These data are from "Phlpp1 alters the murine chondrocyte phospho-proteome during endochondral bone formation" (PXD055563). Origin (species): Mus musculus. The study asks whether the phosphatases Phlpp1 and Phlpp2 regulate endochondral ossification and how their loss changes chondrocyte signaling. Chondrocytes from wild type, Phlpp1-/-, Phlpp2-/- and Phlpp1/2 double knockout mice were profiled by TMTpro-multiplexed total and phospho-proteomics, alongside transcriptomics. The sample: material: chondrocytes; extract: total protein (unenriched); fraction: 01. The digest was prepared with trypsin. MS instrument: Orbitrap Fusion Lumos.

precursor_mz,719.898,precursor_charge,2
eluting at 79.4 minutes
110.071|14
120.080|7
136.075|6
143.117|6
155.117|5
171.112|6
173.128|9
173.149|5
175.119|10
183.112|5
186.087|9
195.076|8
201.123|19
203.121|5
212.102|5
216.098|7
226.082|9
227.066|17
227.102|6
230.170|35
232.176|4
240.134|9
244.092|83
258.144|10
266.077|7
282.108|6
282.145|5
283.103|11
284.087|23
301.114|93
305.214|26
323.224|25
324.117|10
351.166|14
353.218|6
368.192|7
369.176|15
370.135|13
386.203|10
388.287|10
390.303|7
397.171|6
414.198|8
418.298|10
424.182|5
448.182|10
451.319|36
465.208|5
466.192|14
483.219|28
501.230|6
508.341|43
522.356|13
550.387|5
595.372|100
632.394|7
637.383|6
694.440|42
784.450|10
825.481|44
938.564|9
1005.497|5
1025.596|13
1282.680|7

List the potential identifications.
DQGLSIMVSGK[TMTpro] 0.99

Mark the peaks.
143.117: internal GL-28, 171.112: internal GL, 173.128: internal LS-28, 183.112: internal LS-18, 186.087: internal QG, 201.123: internal LS, 216.098: a2, 226.082: b2-18, 227.066: b2-17, 240.134: internal GLS-18, 244.092: b2, 258.144: internal GLS, 283.103: b3-18, 284.087: b3-17, 301.114: b3, 305.214: cleaved tag, 386.203: a4, 397.171: b4-17, 414.198: b4, 451.319: y1, 483.219: b5-18, 501.230: b5, 508.341: y2, 595.372: y3, 694.440: y4, 825.481: y5, 938.564: y6, 1025.596: y7

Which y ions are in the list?
y1, y2, y3, y4, y5, y6 and y7.

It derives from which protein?
Vigilin (Hdlbp, Q8VDJ3), residues 122 to 132.

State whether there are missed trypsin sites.
Missed sites: 0.